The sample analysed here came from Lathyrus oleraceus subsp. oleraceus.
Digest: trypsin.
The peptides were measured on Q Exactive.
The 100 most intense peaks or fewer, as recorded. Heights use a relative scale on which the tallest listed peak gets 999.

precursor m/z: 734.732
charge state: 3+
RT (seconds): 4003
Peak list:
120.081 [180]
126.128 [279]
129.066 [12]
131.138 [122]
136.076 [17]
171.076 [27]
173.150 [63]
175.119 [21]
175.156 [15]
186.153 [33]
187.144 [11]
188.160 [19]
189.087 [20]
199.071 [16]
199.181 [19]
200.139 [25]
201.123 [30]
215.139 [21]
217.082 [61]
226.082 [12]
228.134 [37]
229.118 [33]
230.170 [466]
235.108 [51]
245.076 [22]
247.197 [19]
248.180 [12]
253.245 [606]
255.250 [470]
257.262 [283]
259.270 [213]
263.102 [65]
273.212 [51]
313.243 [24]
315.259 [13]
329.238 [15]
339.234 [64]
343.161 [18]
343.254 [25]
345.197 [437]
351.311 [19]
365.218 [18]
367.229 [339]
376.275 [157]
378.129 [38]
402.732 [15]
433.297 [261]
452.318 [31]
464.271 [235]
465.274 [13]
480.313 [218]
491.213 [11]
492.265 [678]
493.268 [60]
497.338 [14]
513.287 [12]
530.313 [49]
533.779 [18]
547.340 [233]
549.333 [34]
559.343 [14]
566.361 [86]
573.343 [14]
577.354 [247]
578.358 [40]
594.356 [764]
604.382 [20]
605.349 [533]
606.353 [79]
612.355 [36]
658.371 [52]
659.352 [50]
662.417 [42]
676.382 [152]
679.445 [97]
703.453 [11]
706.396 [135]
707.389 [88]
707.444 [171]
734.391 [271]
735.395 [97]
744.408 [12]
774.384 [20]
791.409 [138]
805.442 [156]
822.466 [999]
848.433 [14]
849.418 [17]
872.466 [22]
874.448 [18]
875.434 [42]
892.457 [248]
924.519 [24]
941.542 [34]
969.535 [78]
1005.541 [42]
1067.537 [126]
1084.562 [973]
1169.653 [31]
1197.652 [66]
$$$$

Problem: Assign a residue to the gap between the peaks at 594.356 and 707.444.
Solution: The gap amounts to 113.088; the matching residue is leucine or isoleucine (L/I) at residue mass 113.084.

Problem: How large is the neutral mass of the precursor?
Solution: Multiplying (m/z − 1.00728) by 3 gives a neutral mass of 2201.174 Da.

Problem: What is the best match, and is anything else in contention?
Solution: {"(+229.16)-HLNLDFDLITDENGK(+229.16)": 0.99}

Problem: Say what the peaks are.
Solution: 376.275 is y1; 433.297 is y2; 547.340 is y3; 676.382 is y4; 791.409 is y5; 892.457 is y6; 1005.541 is y7; 367.229 is b1; 480.313 is b2; 594.356 is b3; 707.444 is b4; 822.466 is b5; 969.535 is b6; 1084.562 is b7; 1197.652 is b8; 706.396 is b10^2+; 530.313 is y3-NH3; 658.371 is y4-H2O; 659.352 is y4-NH3; 774.384 is y5-NH3; 874.448 is y6-H2O; 875.434 is y6-NH3; 805.442 is b5-NH3; 402.732 is b5-H2O^2+; 1067.537 is b7-NH3; 533.779 is b7-H2O^2+; 339.234 is a1; 452.318 is a2; 566.361 is a3; 679.445 is a4; 941.542 is a6; 1169.653 is a8; 187.144 is int(IT-CO); 189.087 is int(TD-CO); 199.071 is int(TD-H2O); 200.139 is int(LN-CO); 201.123 is int(LD-CO); 215.139 is int(IT); 217.082 is int(TD); 228.134 is int(LN); 229.118 is int(LD); 235.108 is int(DF-CO); 245.076 is int(DE); 263.102 is int(DF); 343.161 is int(NLD); 378.129 is int(DFD); 491.213 is int(LDFD); 120.081 is imm F; 230.170 is tag ion; 126.128 is tag reporter; 131.138 is tag reporter

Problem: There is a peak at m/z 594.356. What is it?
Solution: What appears at m/z 594.356 is b3, namely the first 3 residues (HLN), charge 1+.

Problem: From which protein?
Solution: Large ribosomal subunit protein uL6 (RPL9, P30707, Pisum sativum), residues 40 to 54 (shared; other genes: 1).

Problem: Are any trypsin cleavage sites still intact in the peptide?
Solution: Missed sites: 0.